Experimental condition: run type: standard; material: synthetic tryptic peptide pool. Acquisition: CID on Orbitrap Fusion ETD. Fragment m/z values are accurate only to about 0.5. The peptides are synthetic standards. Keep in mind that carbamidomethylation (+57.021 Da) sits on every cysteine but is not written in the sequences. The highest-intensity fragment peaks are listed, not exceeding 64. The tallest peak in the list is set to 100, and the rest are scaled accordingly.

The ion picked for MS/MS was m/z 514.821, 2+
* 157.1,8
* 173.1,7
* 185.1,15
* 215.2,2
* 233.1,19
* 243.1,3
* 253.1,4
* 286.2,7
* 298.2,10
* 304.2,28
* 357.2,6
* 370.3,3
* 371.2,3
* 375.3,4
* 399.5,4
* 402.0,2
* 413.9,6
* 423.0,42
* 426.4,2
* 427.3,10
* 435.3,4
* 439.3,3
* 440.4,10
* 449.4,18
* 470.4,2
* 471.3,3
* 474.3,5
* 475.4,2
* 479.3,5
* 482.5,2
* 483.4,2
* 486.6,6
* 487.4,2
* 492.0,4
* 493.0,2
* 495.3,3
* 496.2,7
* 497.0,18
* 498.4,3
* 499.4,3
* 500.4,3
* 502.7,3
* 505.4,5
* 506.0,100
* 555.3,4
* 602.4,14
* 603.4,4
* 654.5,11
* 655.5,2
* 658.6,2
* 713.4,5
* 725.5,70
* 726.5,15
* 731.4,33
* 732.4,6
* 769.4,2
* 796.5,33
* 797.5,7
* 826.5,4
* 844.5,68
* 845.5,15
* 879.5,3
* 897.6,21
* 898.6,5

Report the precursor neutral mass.
Mass (neutral) 1027.627 Da, computed as (m/z − 1.00728) × 2.

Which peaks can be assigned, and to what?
{"y2": 233.1, "y3": 304.2, "y4": 375.3, "y5": 474.3, "y6": 602.4, "y7": 731.4, "y8": 844.5, "y8^2": 423.0, "y9^2": 479.3, "b2": 185.1, "b3": 298.2, "b4": 427.3, "b5": 555.3, "b6": 654.5, "b7": 725.5, "b8": 796.5, "b9": 897.6, "b9^2": 449.4, "y2-18": 215.2, "y3-18": 286.2, "y7-18": 713.4, "y8-18": 826.5, "b9-18": 879.5, "b9-18^2": 440.4, "a2": 157.1, "p-18^2": 506.0, "y6 iso1": 603.4, "b6 iso1": 655.5, "b7 iso1": 726.5, "y7 iso1": 732.4, "b8 iso1": 797.5, "y8 iso1": 845.5, "b9 iso1": 898.6}

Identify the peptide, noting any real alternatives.
ALLEKVAATL (prob. 99%)